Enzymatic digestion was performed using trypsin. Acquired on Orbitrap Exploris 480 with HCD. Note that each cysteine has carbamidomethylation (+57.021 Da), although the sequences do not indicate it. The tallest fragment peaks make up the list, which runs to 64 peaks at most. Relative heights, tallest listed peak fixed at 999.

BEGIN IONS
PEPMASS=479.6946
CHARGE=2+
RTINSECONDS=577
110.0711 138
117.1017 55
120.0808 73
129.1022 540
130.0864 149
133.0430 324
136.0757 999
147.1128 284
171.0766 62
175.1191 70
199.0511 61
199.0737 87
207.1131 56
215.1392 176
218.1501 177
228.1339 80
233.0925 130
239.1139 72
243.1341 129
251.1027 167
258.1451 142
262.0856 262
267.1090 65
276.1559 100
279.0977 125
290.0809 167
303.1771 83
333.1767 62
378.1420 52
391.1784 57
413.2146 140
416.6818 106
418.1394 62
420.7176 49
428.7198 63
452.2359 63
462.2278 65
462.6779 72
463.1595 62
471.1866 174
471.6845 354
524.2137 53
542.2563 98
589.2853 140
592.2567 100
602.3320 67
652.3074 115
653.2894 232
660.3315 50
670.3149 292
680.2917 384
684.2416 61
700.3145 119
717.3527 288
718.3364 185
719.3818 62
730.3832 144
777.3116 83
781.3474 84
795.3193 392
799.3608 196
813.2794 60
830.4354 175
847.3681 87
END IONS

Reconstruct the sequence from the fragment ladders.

The precursor ion (m/z 479.6946, charge 2+) has a neutral mass of 957.375 Da.

y ladder from the C-terminus, baseline water + proton = 19.018:
y1 147.1128: +128.0950 = K
y2 218.1501: +71.0373 = A
y3 333.1767: +115.0266 = D
y? 680.2917: +347.1150 = an unassigned stretch
y? 795.3193: +115.0276 = possibly D
Subtract the last y ion from the whole peptide (MH+): 163.06 = Y

Combined: Y<115.0276><347.1150>DAK. These steps give only the mass of each gap.

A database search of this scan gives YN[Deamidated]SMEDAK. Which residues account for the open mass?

115.0276: N[Deamidated], 115.027 by calculation
347.1150: SME, 347.115 by calculation
Total: 957.375 Da calculated, 957.375 Da from the precursor.

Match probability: 99%
Fragment ions: 147.1128 y1; 218.1501 y2; 333.1767 y3; 680.2917 y6; 795.3193 y7; 279.0977 b2; 129.1022 y1-H2O; 130.0864 y1-NH3; 777.3116 y7-H2O; 251.1027 a2; 471.1866 p-NH3++; 136.0757 Imm-Y